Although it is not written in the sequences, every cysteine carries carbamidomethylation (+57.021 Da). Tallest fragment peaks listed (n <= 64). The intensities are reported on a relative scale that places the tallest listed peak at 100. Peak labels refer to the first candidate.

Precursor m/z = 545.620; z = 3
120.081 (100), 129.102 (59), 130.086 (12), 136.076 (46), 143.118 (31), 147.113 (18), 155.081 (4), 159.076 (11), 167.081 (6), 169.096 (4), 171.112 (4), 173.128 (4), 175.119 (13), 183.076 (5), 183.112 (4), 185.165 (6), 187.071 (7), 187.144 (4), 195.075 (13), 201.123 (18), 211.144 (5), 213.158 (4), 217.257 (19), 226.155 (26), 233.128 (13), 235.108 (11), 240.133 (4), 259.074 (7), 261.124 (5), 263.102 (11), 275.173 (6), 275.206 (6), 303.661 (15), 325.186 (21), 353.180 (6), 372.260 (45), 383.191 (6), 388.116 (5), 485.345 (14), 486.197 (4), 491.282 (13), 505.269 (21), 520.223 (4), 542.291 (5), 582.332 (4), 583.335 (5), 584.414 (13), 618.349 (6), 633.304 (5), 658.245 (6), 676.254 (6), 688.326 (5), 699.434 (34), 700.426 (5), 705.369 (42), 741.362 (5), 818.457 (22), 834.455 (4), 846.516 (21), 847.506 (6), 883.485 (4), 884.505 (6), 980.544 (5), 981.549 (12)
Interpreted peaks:
147.11 y1
275.21 y2
372.26 y3
485.35 y4
584.41 y5
699.43 y6
846.52 y7
676.25 b6
129.10 y1-H2O
130.09 y1-NH3
259.07 b2-NH3
388.12 b3-NH3
486.20 b4-H2O
658.25 b6-H2O
120.08 imm(F)
Top candidate: QM(ox)EVDGIFDVLPKK
Confidence: 0.99
Modifications: oxidation on M2 | Calculated monoisotopic mass: 1633.8385 Da | Explained intensity: 41% | Protein match: Small ribosomal subunit protein uS2 (rpsB, Q8DS11) | Residues: 119-132 | Protein's organism: Streptococcus mutans | Neutral mass: 1633.838 Da
Likely co-fragmented peptide: KEIGNYLISLTEAGK, 3+, precursor 545.97. Ions: y3 275.17, b5 542.29, y6 618.35, y8 818.46

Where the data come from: The sample under study is from Streptococcus mutans serotype C. Recorded for this sample: material: cytoplasmic membrane; medium: Terleckyj defined medium; genotype: wild type. Cleaved with trypsin. The mass spectrometer was Q Exactive HF.